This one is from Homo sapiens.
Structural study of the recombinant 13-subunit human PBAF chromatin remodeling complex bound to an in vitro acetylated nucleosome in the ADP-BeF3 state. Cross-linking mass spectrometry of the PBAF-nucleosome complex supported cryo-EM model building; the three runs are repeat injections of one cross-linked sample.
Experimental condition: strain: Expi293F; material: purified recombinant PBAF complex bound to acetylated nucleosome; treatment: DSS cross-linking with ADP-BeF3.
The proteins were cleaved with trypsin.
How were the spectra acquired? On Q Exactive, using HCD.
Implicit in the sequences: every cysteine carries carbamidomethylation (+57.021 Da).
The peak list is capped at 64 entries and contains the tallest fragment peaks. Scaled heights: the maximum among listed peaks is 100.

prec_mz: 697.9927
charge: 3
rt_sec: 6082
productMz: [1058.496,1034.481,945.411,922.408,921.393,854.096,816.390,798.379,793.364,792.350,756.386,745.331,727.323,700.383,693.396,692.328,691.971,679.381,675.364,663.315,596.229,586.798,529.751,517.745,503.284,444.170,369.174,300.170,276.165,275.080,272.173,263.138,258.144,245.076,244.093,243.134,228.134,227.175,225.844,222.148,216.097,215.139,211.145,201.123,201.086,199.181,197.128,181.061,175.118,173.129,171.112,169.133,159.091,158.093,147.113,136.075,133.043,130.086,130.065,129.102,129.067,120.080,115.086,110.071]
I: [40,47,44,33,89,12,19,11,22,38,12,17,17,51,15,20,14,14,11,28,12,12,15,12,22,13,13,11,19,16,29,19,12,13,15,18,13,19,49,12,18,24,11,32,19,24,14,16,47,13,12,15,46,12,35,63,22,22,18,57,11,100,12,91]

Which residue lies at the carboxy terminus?
Lysine (K)

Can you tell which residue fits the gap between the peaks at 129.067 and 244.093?
The spacing of 115.026 matches aspartate (D), whose residue mass is 115.027.

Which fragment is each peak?
y1 +K (147.113) | y5 (503.284) | y6 +C (663.315) | y7 +E (792.350) | y8 +E (921.393) | y9 +I (1034.481) | y9(2+) (517.745) | b2 +AG (129.067) | b3 +D (244.093) | b5 +EA (444.170) | b8 +STI (745.331) | b10 +AE (945.411) | b11 +I (1058.496) | y1-18 (129.102) | y1-17 (130.086) | y2-18 (258.144) | y15-17(2+) (816.390) | b8-18 (727.323) | a3 (216.097) | precursor-17(3+) (692.328) | int(GGL) (228.134) | int(CGG) (275.080) | immonium C(cam) (133.043)

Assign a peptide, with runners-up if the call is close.
AGDEASTIAEIIEECGGLEK (99%)

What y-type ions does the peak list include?
y1, y5, y6, y7, y8 and y9.